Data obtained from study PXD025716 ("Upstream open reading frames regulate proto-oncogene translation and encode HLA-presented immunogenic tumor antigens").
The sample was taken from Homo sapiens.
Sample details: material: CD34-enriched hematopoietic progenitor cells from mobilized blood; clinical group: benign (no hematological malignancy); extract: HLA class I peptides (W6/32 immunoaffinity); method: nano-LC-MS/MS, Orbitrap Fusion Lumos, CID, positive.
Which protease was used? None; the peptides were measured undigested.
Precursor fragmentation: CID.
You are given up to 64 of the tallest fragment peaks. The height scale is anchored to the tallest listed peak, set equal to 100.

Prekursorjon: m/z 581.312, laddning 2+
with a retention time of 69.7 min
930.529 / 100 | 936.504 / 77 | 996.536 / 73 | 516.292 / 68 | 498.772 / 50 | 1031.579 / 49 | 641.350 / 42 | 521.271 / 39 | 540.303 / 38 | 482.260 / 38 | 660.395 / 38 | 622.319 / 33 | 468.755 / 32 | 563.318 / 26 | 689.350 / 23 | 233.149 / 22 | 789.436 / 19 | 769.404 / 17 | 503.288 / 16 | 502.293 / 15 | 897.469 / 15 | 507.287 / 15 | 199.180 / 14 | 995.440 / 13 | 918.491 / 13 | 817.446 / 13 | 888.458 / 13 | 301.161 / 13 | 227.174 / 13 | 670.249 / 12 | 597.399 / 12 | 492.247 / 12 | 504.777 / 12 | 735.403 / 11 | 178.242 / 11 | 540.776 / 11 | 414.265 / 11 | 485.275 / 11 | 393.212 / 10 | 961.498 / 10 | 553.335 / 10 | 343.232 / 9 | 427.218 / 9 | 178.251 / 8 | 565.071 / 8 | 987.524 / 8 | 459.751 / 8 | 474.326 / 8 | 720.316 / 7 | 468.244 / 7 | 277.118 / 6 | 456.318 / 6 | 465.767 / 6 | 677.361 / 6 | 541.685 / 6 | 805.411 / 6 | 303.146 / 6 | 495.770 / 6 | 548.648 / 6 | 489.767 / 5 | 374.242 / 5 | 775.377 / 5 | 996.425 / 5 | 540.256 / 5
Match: TVPELTQQVF, probability 99%
Molecular formula: C53H84N12O17 | Theoretical neutral mass: 1160.6077 Da | Matched intensity: 24% | Bonds covered: 7 of 9 | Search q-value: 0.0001 | Taxon: Homo sapiens
Ion assignments: y3 (393.212), b4 (427.218), y4 (521.271), b5 (540.303), y5 (622.319), b6 (641.350), y6 (735.403), b7 (769.404), b8 (897.469), y8 (961.498), b9 (996.536)
Likely interfering peptide: LLFEGEKITI/2 at m/z 581.84, with b2 (227.174), y2 (233.149), b3 (374.242), y4 (474.326), b4 (503.288), y6 (660.395), b6 (689.350), y7 (789.436), b7 (817.446), b8 (930.529), y8 (936.504), b9 (1031.579)